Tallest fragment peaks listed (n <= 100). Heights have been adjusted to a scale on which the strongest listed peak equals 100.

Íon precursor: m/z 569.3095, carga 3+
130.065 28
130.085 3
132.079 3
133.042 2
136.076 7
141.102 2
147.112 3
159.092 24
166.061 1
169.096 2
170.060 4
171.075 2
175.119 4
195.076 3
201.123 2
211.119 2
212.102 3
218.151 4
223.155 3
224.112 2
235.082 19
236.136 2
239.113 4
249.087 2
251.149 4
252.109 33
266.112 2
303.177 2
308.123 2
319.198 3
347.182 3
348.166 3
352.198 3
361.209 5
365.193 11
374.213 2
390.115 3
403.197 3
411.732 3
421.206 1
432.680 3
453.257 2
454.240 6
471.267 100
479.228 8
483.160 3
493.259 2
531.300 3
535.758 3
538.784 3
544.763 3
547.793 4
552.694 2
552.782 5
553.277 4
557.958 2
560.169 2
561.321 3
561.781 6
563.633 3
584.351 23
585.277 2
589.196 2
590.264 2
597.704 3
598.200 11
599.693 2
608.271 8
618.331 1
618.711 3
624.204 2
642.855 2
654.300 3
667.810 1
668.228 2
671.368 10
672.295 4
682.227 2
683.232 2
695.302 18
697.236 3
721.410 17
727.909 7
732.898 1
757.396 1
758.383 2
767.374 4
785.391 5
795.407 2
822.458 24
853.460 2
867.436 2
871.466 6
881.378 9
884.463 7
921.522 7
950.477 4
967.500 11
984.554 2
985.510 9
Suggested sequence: NHLGYSLVTHIPAGAR
Probability correct: 0.99
Elemental formula: C76H120N24O21
Protein match: ADAMTS-like protein 2 (Adamtsl2, Q7TSK7)
Protein positions: 225-240
Species: Mus musculus
Neutral mass: 1704.907 Da
Order not fixed by the main ion series: N1-H2, S6-L7, G14-A15
Peaks accounted for: 175.119 [y1], 303.177 [y3], 374.213 [y4], 471.267 [y5], 236.136 [y5²⁺], 584.351 [y6], 721.410 [y7], 361.209 [y7²⁺], 822.458 [y8], 411.732 [y8²⁺], 921.522 [y9], 561.321 [y11²⁺], 642.855 [y12²⁺], 671.368 [y13²⁺], 727.909 [y14²⁺], 252.109 [b2], 365.193 [b3], 585.277 [b5], 785.391 [b7], 884.463 [b8], 985.510 [b9], 493.259 [b9²⁺], 618.331 [b11²⁺], 454.240 [y5-NH3], 235.082 [b2-NH3], 347.182 [b3-H2O], 348.166 [b3-NH3], 654.300 [b6-H2O], 867.436 [b8-NH3], 967.500 [b9-H2O], 552.782 [b10-H2O²⁺], 553.277 [b10-NH3²⁺], 757.396 [b15-H2O²⁺], 224.112 [a2], 563.633 [parent-NH3³⁺], 853.460 [parent²⁺], 141.102 [internal PA-CO], 169.096 [internal PA], 201.123 [internal SL], 211.119 [internal TH-CO], 223.155 [internal HL-CO], 239.113 [internal TH], 251.149 [internal HL], 308.123 [internal GYS], 352.198 [internal THI], 421.206 [internal LGYS], 136.076 [imm Y]

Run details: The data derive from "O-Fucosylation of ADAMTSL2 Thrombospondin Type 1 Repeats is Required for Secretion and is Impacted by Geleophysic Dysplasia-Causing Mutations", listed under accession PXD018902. Taxon: Mus musculus. Conditions of this sample: strain: HEK293T (expression host); material: purified recombinant ADAMTSL2-Myc-6xHis protein. The digestion used trypsin. The measurements used Q Exactive as the mass spectrometer and HCD for fragmentation.